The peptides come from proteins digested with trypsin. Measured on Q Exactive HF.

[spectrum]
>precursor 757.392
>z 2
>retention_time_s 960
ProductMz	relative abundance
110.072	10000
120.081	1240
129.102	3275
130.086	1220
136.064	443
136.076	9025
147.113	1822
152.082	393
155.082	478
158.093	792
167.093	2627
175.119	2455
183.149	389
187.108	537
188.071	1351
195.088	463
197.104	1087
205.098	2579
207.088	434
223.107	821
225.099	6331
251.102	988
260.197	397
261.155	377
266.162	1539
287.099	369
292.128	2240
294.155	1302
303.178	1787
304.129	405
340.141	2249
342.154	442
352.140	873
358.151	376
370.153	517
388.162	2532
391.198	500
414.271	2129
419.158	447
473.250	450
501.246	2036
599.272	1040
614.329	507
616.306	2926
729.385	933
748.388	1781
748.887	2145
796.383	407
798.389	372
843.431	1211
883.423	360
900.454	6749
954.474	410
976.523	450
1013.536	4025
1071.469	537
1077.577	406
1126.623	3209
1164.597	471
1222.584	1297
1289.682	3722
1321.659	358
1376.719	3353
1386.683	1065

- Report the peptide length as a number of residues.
  13 residues in total.

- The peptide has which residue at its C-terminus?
  Arginine [R].

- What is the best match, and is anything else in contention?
  HSYLLGNLPSEQR
Reliability: confident, 99%

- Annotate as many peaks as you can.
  [(110.072, "imm(H)"), (136.076, "imm(Y)"), (158.093, "y1-NH3"), (175.119, "y1"), (197.104, "a2"), (207.088, "b2-H2O"), (223.107, "int(SY-CO)"), (225.099, "b2"), (251.102, "int(SY)"), (303.178, "y2"), (370.153, "b3-H2O"), (388.162, "b3"), (473.250, "a4"), (501.246, "b4"), (614.329, "b5"), (616.306, "y5"), (729.385, "y6"), (748.388, "p-H2O++"), (748.887, "p-H2O++ 13C"), (843.431, "y7"), (883.423, "y8-NH3"), (900.454, "y8"), (1013.536, "y9"), (1126.623, "y10"), (1289.682, "y11"), (1321.659, "b12-H2O"), (1376.719, "y12")]